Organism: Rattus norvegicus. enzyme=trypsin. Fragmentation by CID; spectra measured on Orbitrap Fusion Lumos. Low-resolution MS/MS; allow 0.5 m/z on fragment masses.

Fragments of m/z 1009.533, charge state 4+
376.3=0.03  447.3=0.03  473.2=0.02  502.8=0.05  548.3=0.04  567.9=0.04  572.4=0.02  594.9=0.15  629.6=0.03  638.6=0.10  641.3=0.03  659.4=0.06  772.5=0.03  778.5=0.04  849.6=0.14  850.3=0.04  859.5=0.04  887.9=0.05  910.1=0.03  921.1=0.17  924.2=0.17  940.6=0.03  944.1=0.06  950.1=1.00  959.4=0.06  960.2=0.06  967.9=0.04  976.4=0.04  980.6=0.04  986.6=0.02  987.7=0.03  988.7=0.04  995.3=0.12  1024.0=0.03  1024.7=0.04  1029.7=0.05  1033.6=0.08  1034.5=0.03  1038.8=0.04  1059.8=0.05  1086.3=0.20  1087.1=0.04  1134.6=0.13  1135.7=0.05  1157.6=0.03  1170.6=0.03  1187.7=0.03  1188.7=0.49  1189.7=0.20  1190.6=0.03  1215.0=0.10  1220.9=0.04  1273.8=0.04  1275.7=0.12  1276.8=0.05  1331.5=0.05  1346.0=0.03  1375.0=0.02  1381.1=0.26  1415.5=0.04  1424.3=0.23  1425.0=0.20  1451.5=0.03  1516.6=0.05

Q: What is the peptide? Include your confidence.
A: [TMT6plex]-VTEFNNVTPLSEEEVASIK[TMT6plex]DVSPSPETETAK[TMT6plex]
How sure: very strong, 99%

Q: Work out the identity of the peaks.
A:
376.3  y_1+
447.3  y_2+
548.3  y_3+
594.9  y_9++
638.6  y_10++
659.4  y_4-H2O+
778.5  y_5+
924.2  y_13++
950.1  b_22+++ or b_15-H2O++
980.6  y_14++
995.3  b_16++
1033.6  b_7+
1034.5  b_7+ iso1
1038.8  b_17++
1059.8  y_16++
1086.3  b_18-H2O++
1134.6  b_8+
1135.7  b_8+ iso1
1170.6  y_9-H2O+
1188.7  y_9+
1189.7  y_9+ iso1
1273.8  b_19++
1275.7  y_10+
1276.8  y_10+ iso1
1331.5  b_20++
1375.0  y_11+
1381.1  b_21++
1424.3  b_22++
1451.5  y_23++
1516.6  b_24++

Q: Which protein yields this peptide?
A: Microtubule-associated protein 4 (Map4, Q5M7W5), residues 499 to 529.

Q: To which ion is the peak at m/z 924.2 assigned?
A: Peak at m/z 924.2, assigned y_13++: the last 13 residues (KDVSPSPETETAK), charge 2+.